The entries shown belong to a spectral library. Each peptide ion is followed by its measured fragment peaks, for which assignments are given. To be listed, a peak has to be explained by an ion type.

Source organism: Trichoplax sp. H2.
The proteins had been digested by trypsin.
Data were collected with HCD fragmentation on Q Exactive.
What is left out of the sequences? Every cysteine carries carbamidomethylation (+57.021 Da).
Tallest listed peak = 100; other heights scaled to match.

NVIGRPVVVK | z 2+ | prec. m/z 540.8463
84.081 58 [K-NH3 immonium]
86.097 98 [L/I immonium]
87.056 25 [a1]
129.102 78 [y1-H2O]
130.086 58 [y1-NH3]
147.113 86 [y1]
186.123 100 [a2]
197.129 5 [int. PV]
214.118 42 [b2]
246.181 33 [y2]
327.204 5 [b3]
434.290 6 [y8^2+]
736.440 8 [b7]
754.491 19 [y7]
835.507 23 [b8]
867.574 31 [y8]
906.589 5 [a9]
934.583 6 [b9]
Estimated confidence: 95%

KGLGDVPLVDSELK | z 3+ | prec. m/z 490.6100
70.066 66 [P immonium]
72.081 50 [V immonium]
84.045 4 [E-H2O immonium]
84.081 18 [K-NH3 immonium]
86.097 100 [L/I immonium]
88.039 5 [D immonium]
102.055 4 [E immonium]
129.102 20 [y1-H2O]
130.086 5 [y1-NH3]
143.117 6 [int. GL-CO]
147.112 12 [y1]
171.113 2 [int. GL]
183.148 8 [int. PL-CO]
185.164 7 [int. LV-CO]
186.123 2 [b2]
211.145 2 [int. PL]
213.159 2 [int. LV]
260.196 6 [y2]
445.190 2 [int. DSEL]
471.255 8 [b5]
476.269 4 [y4]
542.328 4 [a6]
570.325 17 [b6]
591.298 5 [y5]
690.363 9 [y6]
780.457 1 [b8]
803.444 2 [y7]
Estimated confidence: 99%

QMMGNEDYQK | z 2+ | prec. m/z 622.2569
87.055 7 [N immonium]
101.071 42 [a1]
104.053 98 [M immonium]
129.102 100 [y1-H2O]
130.086 50 [y1-NH3]
136.076 36 [Y immonium]
147.112 54 [y1]
232.110 31 [a2]
242.096 11 [b2-H2O]
257.161 13 [y2-H2O]
275.172 30 [y2]
374.116 12 [b3-NH3]
438.234 29 [y3]
553.261 12 [y4]
613.255 14 [precursor-H2O^2+]
613.746 9 [precursor-NH3^2+]
853.366 61 [y7]
984.403 35 [y8]
Estimated confidence: 99%